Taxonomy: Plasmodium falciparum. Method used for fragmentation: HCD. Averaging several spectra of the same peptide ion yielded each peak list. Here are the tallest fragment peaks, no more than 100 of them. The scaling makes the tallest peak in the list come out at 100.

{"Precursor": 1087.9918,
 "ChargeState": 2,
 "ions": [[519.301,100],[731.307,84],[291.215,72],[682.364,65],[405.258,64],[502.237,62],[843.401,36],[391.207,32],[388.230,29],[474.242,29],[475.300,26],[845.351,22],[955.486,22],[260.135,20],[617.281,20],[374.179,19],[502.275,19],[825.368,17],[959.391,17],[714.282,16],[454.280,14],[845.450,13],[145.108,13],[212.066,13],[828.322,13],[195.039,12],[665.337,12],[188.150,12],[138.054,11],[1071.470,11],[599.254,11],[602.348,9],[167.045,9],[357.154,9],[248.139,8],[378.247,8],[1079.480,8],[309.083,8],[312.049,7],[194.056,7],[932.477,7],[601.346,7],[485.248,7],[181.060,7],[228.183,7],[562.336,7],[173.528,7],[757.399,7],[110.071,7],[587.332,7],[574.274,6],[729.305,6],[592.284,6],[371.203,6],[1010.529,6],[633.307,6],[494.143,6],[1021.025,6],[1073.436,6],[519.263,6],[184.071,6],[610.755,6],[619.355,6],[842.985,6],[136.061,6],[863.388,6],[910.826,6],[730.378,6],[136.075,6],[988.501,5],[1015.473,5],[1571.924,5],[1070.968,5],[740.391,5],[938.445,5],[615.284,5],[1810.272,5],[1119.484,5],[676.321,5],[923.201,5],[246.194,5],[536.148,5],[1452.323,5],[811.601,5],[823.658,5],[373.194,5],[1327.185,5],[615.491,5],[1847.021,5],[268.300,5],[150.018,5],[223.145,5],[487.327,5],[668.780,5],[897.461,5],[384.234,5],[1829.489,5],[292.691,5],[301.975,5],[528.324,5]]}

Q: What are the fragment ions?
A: y3 = 519.301, b5 = 731.307, y1 = 291.215, y4 = 682.364, y2 = 405.258, b3 = 502.237, y2-NH3 = 388.230, a3 = 474.242, b6 = 845.351, y6 = 955.486, b1 = 260.135, b2 = 374.179, y3-NH3 = 502.275, y5-NH3 = 825.368, b7 = 959.391, b5-NH3 = 714.282, cleaved tag = 145.108, b6-NH3 = 828.322, y4-NH3 = 665.337, b4-NH3 = 599.254, b2-NH3 = 357.154, p-NH3++ = 1079.480, b8 = 1073.436, Y immonium = 136.075, y6-NH3 = 938.445

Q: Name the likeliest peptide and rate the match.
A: (+144.10)-DNQNDNNNFIC(+57.02)YNNK(+144.10)
Estimated probability: 0.99
Could also be: none close

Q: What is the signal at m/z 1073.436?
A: The peak at m/z 1073.436 is assigned to b8, which represents the first 8 residues (DNQNDNNN), charge 1+.

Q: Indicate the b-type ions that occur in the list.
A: b1, b2, b3, b5, b6, b7 and b8.

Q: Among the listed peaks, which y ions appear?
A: y1, y2, y3, y4 and y6.